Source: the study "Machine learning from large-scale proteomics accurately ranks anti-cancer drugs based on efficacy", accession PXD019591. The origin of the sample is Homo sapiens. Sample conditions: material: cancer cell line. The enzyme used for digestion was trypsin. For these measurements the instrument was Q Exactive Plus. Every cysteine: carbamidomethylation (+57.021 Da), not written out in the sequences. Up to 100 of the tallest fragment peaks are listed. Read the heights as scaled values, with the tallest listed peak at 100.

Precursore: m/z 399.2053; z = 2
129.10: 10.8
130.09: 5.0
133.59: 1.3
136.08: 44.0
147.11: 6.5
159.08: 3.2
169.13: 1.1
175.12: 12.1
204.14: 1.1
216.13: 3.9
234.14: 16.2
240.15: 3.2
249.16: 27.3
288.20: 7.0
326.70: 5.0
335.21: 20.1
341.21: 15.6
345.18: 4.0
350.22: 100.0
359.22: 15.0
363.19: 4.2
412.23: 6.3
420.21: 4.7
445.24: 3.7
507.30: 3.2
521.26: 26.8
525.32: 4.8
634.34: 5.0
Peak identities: y1 at 147.11; y2 at 234.14; y4 at 420.21; y5 at 521.26; y6 at 634.34; y1-H2O at 129.10; y1-NH3 at 130.09; y2-H2O at 216.13; y3-H2O at 345.18; a2 at 249.16; internal-TG at 159.08; immonium Y at 136.08
Best match: YITGESK
Reliability: 0.99
Calculated mass: 796.3967 Da | Intensity explained: 44% | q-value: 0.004 | Neutral mass: 796.396 Da